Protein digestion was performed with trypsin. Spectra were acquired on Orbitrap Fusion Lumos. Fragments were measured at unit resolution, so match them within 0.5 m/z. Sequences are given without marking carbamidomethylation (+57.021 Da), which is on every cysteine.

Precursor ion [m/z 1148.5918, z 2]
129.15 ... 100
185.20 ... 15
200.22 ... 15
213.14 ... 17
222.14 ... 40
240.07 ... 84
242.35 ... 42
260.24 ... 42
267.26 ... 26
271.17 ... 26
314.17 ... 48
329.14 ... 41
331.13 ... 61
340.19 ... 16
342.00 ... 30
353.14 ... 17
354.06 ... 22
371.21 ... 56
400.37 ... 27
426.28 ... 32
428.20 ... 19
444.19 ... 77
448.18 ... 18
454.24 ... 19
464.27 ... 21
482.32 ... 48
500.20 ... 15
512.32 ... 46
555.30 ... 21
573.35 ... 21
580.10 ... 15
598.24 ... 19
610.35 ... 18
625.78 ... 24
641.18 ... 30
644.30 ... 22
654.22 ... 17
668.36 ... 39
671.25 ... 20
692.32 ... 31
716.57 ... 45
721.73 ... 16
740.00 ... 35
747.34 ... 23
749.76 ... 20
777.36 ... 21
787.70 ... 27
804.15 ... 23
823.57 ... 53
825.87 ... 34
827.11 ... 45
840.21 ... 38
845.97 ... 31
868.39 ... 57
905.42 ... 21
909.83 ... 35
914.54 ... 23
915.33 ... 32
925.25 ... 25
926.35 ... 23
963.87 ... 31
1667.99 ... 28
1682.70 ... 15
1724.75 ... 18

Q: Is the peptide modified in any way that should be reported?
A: None to report.

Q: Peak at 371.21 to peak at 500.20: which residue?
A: Difference 128.99, in line with glutamate (E) (residue mass 129.04).

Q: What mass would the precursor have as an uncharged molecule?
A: 2295.169 Da, obtained as 2 × (m/z − 1.00728).

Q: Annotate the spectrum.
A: 260.24 = y2 +LK, 331.13 = y3 +A, 444.19 = y4 +L, 573.35 = y5 +E, 644.30 = y6 +A, 914.54 = y9 +GNV, 963.87 = y18++, 371.21 = b3 +EKI, 500.20 = b4 +E, 777.36 = b14++, 827.11 = b15++ +V, 129.15 = y1-H2O, 426.28 = y4-H2O, 555.30 = y5-H2O, 240.07 = b2-H2O, 353.14 = b3-H2O, 354.06 = b3-NH3, 482.32 = b4-H2O, 598.24 = b5-NH3, 668.36 = b6-H2O, 925.25 = b8-H2O

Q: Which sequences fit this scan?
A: EKIEDAKESQHSGNVAELALK
Probability correct: 99%
Next best: -

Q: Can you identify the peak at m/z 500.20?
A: The identity of the m/z 500.20 peak is b4: the first 4 residues (EKIE), charge 1+.

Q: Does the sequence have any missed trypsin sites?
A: The peptide has 2, after K2 and K7.